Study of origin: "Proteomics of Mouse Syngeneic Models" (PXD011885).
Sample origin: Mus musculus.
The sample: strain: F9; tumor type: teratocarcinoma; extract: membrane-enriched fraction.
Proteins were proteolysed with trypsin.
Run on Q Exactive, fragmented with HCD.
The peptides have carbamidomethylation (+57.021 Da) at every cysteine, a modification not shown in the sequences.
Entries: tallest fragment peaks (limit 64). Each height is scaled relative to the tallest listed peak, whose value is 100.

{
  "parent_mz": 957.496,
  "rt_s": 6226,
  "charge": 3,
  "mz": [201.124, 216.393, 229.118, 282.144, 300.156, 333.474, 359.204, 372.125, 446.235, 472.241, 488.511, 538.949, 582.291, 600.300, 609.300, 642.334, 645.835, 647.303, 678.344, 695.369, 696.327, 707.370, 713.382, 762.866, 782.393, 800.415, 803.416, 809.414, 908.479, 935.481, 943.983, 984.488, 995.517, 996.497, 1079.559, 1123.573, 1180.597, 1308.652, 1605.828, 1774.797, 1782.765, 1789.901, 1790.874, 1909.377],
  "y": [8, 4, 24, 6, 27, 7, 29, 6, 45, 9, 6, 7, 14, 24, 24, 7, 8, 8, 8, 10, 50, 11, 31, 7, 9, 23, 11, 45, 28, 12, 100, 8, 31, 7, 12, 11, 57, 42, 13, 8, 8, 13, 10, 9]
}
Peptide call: DLAATQISPSPPSPSIQGQSVLSYSPSR
Confidence: 99%
Mods: none | Chemical formula: C124H200N34O44 | Calculated monoisotopic mass: 2869.4458 Da | Backbone bonds with an ion: 19 of 27 | From protein: Transmembrane protein 209 (Tmem209, Q8BRG8) | Residues: 119-146 | Order not shown by the fragments: D1-L2, A4-T5, P9-S10, P12-S13, P14-I16, P26-R28
Fragment assignments: 359.204 [y3], 446.235 [y4], 609.300 [y5], 696.327 [y6], 809.414 [y7], 908.479 [y8], 995.517 [y9], 1123.573 [y10], 1180.597 [y11], 1308.652 [y12], 1605.828 [y15], 803.416 [y15++], 1789.901 [y17], 943.983 [y18++], 229.118 [b2], 300.156 [b3], 472.241 [b5], 600.300 [b6], 713.382 [b7], 800.415 [b8], 935.481 [y18-NH3++], 282.144 [b3-H2O], 582.291 [b6-H2O], 695.369 [b7-H2O], 201.124 [a2]